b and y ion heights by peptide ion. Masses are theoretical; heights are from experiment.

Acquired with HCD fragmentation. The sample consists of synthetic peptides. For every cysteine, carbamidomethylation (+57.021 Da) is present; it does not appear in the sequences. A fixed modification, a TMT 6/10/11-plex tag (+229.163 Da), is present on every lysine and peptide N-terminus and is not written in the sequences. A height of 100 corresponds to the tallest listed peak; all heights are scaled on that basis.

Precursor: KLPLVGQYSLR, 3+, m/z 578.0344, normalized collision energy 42
175.119|82 y1
288.203|11 y2
294.218|100 b1(2+)
350.760|77 b2(2+)
375.235|11 y3
399.286|24 b3(2+)
455.828|80 b4(2+)
505.362|37 b5(2+)
533.873|31 b6(2+)
538.298|13 y4
587.428|33 b1
597.902|47 b7(2+)
666.357|5 y5
679.434|8 b8(2+)
700.512|13 b2
722.950|3 b9(2+)
723.378|44 y6
779.492|3 b10(2+)
822.447|34 y7
910.649|6 b4
935.531|14 y8
1032.584|57 y9
1066.739|3 b6
1145.668|12 y10

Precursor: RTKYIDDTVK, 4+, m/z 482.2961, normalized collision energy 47
193.639|3 b1(2+)
336.552|4 b4(3+)
376.276|100 y1
386.271|8 b1
412.589|15 b6(3+)
450.931|19 b7(3+)
475.344|24 y2
487.319|7 b2
504.324|6 b4(2+)
576.392|10 y3
618.379|7 b6(2+)
675.893|14 b7(2+)
691.419|6 y4
806.446|4 y5

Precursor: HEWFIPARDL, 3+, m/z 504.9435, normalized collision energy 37
184.118|1 b1(2+)
248.639|5 b2(2+)
286.164|11 y5(2+)
341.679|26 b3(2+)
367.229|18 b1
403.230|2 y3
415.213|11 b4(2+)
474.267|9 y4
496.272|46 b2
571.320|100 y5
682.351|30 b3
684.404|11 y6
829.419|17 b4
831.472|7 y7

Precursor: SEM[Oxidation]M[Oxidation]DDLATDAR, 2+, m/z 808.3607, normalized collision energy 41
175.119|18 y1
246.156|100 y2
317.202|10 b1
361.183|4 y3
446.245|15 b2
462.231|2 y4
533.268|3 y5
593.280|2 b3
646.352|24 y6
761.379|12 y7
876.406|4 y8
970.370|1 b6

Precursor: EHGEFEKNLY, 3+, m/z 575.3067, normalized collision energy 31
182.081|9 y1
248.639|29 b2(2+)
277.150|27 b3(2+)
295.165|4 y2
341.672|100 b4(2+)
359.213|17 b1
415.206|36 b5(2+)
479.727|35 b6(2+)
496.272|43 b2
553.293|21 b3
658.356|48 b7(2+)
682.336|53 b4
683.354|17 y9(2+)
715.377|77 b8(2+)
766.466|28 y4
771.919|9 b9(2+)
895.509|19 y5
958.447|7 b6
1042.577|17 y6

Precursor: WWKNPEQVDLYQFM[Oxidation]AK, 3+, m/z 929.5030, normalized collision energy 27
376.276|25 y1
416.250|12 b1
447.313|25 y2
480.297|6 b3(2+)
516.773|6 y6(2+)
537.318|19 b4(2+)
594.348|19 y3
650.366|31 b6(2+)
714.395|44 b7(2+)
741.417|31 y4
763.930|44 b8(2+)
821.443|100 b9(2+)
857.440|6 y12(2+)
869.475|25 y5
877.985|69 b10(2+)
959.517|50 b11(2+)
1023.546|44 b12(2+)
1032.539|19 y6
1097.080|12 b13(2+)
1145.623|12 y7
1260.650|6 y8

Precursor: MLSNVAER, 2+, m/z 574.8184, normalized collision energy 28
175.119|100 y1
304.162|3 y2
361.211|29 b1
375.199|4 y3
474.295|13 b2
561.327|5 b3
588.310|3 y5
675.370|29 b4
774.438|19 b5
788.426|20 y7
845.475|18 b6
974.518|31 b7

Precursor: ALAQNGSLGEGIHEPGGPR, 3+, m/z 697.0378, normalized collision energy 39
175.119|4 y1
272.172|3 y2
301.207|13 b1
329.193|3 y3
375.188|16 y7(2+)
386.215|3 y4
414.291|26 b2
460.241|4 y9(2+)
483.267|100 y5
485.328|38 b3
553.273|5 y11(2+)
609.815|3 y12(2+)
612.310|23 y6
613.387|30 b4
653.331|1 y13(2+)
727.430|9 b5
739.402|3 b13(2+)
749.369|33 y7
784.451|11 b6
803.923|1 b14(2+)
862.453|4 y8
871.484|23 b7
919.474|17 y9
984.568|5 b8
1041.589|4 b9
1048.517|5 y10
1105.538|23 y11
1170.632|4 b10
1218.623|5 y12
1227.653|8 b11
1305.655|2 y13
1340.737|4 b12
1362.676|1 y14